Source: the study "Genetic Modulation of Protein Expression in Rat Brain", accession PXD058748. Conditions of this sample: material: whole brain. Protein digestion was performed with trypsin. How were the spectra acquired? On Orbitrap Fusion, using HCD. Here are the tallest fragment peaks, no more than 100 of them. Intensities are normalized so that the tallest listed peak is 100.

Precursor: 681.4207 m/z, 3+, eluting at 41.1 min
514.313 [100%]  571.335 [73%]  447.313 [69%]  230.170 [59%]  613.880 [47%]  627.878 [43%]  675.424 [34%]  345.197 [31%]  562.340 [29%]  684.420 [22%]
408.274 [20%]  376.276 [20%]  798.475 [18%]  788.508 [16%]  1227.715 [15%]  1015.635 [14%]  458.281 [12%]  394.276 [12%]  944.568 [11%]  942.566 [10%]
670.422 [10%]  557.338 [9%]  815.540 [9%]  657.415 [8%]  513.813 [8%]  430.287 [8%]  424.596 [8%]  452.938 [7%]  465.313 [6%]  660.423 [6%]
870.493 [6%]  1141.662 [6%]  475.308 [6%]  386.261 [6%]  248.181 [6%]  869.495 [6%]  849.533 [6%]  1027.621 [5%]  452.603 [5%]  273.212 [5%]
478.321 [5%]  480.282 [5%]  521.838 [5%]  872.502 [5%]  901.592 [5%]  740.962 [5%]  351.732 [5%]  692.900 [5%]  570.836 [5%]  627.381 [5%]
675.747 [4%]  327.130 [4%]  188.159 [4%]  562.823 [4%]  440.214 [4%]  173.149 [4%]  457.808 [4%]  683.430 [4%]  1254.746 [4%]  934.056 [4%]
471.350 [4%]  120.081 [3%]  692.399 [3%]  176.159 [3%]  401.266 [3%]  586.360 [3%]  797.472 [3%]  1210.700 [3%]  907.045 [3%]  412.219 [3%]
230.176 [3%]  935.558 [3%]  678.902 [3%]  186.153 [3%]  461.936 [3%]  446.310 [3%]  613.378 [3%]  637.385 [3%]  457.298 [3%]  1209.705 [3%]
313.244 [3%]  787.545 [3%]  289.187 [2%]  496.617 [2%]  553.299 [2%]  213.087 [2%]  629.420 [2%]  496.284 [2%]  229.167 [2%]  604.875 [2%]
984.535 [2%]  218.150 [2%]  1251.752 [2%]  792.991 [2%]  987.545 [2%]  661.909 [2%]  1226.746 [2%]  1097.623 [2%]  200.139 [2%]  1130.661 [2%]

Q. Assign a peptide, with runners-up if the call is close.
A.
#1 (tmt)-DIK(tmt)PDNLLLDAK(tmt) - 0.99

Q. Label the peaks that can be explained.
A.
213.087  int(PD)
230.170  whole tag
327.130  int(PDN)
345.197  b1
376.276  y1
408.274  b3²⁺
430.287  a2
440.214  int(PDNL)
447.313  y2
458.281  b2
471.350  int(IK(tmt))
514.313  b5²⁺
553.299  int(PDNLL)
562.340  y3
562.823  b6-NH3²⁺
571.335  b6²⁺
627.878  b7²⁺
657.415  y4-H2O
675.424  y4
675.747  prec-NH3³⁺
683.430  int(IK(tmt)PD)
684.420  b8²⁺
740.962  b9²⁺
787.545  a3
788.508  y5
792.991  y10²⁺
798.475  b10²⁺
815.540  b3
849.533  y11²⁺
901.592  y6
1015.635  y7
1027.621  b5
1130.661  y8
1141.662  b6
1209.705  y9-H2O
1210.700  y9-H2O isotope
1226.746  a7
1227.715  y9
1254.746  b7